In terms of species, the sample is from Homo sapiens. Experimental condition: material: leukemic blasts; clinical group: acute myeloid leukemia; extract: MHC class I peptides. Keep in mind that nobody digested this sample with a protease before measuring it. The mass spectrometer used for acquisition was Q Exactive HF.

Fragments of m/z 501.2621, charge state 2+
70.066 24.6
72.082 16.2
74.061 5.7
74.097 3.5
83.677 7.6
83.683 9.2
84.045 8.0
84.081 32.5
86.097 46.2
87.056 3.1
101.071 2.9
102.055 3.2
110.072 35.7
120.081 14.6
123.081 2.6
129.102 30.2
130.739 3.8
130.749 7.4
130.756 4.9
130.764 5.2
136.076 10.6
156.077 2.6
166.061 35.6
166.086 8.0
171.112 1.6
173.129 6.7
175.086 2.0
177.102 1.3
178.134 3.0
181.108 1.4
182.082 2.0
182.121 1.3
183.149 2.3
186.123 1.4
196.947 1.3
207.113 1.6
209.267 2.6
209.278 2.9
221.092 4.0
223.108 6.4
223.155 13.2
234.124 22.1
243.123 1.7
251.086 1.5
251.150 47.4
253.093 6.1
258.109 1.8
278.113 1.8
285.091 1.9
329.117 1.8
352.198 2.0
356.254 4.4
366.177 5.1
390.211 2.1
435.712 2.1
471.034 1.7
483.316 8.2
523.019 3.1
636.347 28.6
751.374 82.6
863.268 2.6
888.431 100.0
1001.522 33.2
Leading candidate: IHDSRVAGF [almost certain, 99%]
Modifications: none | Theoretical neutral mass: 1000.5090 Da | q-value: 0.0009 | From protein: Torsin-1A-interacting protein 2, isoform IFRG15 (TOR1AIP2, Q9H496) | Protein's organism: Homo sapiens | Neutral mass: 1000.510 Da
Interpreted peaks: 888.431 y8 | 751.374 y7 | 251.150 b2 | 86.097 Imm-L/I | 110.072 Imm-H | 1001.522 p | 636.347 y6 | 72.082 Imm-V | 120.081 Imm-F | 223.155 a2 | 166.086 y1 | 223.108 y2 | 253.093 int. HD | 366.177 b3 | 435.712 y8-18(2+) | 390.211 b7(2+) | 171.112 int. VA